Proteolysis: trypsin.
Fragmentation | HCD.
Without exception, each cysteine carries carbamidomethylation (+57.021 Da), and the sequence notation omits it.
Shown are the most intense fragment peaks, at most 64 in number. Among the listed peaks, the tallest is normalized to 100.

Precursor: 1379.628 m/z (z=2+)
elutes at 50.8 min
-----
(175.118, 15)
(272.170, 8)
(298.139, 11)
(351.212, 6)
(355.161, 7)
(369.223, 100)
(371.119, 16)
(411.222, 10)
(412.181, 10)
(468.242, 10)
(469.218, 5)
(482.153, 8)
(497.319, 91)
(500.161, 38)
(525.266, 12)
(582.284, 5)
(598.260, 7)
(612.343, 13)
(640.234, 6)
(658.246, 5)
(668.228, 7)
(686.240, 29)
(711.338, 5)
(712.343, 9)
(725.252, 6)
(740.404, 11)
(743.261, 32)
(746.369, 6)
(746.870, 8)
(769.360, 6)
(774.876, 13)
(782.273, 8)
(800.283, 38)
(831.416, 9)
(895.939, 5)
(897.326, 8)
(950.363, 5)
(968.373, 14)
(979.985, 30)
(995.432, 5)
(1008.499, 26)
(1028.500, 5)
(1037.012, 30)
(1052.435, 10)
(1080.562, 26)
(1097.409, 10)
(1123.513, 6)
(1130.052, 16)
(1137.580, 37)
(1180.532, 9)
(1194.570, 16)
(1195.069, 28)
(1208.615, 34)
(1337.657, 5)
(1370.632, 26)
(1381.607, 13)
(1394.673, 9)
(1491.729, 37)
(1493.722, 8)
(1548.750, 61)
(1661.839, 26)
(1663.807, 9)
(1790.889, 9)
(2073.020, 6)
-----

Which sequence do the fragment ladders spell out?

Taking the precursor at m/z 1379.628 with its charge of 2+, we get a neutral mass of 2757.241 Da.

y ladder, read from the C-terminal end, beginning with water plus a proton (19.018):
y1 175.118: +156.100 = R
y2 272.170: +97.052 = P
y3 369.223: +97.053 = P
y4 497.319: +128.096 = K
y5 612.343: +115.024 = D
y6 740.404: +128.061 = Q
y? 1080.562: +340.158 = unidentified residues
y? 1137.580: +57.018 = G
y? 1208.615: +71.035 = A
y? 1337.657: +129.042 = E
y? 1394.673: +57.016 = G
y? 1491.729: +97.056 = P
y? 1548.750: +57.021 = G
y? 1661.839: +113.089 = L/I
y? 1790.889: +129.050 = E
y? 2073.020: +282.131 = unidentified residues
Subtract the last y ion from the whole peptide (MH+): 685.23 = unidentified residues

b series (read from the N-terminus; start 1.007, a proton):
b? 371.119: +370.112 = unidentified residues
b? 500.161: +129.042 = E
b? 686.240: +186.079 = W
b? 743.261: +57.021 = G
b? 800.283: +57.022 = G
b? 968.373: +168.090 = possibly A + P
b? 1097.409: +129.036 = E

These singly charged ions give only part of the sequence: <gap 370.112>EWGG<gap 168.090>ELGPGEAG<gap 340.158>QDKPPR. I and L are not distinguished.

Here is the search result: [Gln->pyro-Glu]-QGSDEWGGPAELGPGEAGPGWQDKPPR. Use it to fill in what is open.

[Gln->pyro-Glu]-QGSD weighs 370.112, for the gap of 370.112.
PA weighs 168.090, for the gap of 168.090.
PGW weighs 340.154, for the gap of 340.158.
Peptide mass: 2757.242 Da (calculated).

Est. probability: 99%
Peaks accounted for: {"175.12": "y1", "272.17": "y2", "298.14": "internal PAE", "351.21": "y3-H2O", "355.16": "internal GPAE", "369.22": "y3", "371.12": "b4", "411.22": "internal PAEL", "412.18": "internal PGEAG", "468.24": "internal PAELG", "469.22": "internal PGWQ", "482.15": "b5-H2O", "497.32": "y4", "500.16": "b5", "612.34": "y5", "658.25": "a6", "668.23": "b6-H2O", "686.24": "b6", "712.34": "internal PGWQDK", "725.25": "b7-H2O", "740.40": "y6", "743.26": "b7", "746.37": "y14(2+)", "746.87": "y14(2+) 13C", "774.88": "y15(2+)", "782.27": "b8-H2O", "800.28": "b8", "831.42": "y16(2+)", "895.94": "y17(2+)", "950.36": "b10-H2O", "968.37": "b10", "979.99": "y19(2+)", "1008.50": "y20(2+)", "1028.50": "y21-NH3(2+)", "1037.01": "y21(2+)", "1080.56": "y9", "1097.41": "b11", "1130.05": "y22(2+)", "1137.58": "y10", "1194.57": "y23(2+)", "1195.07": "y23(2+) 13C", "1208.62": "y11", "1337.66": "y12", "1370.63": "prec-H2O(2+)", "1394.67": "y13", "1491.73": "y14", "1548.75": "y15", "1661.84": "y16", "1790.89": "y17", "2073.02": "y21"}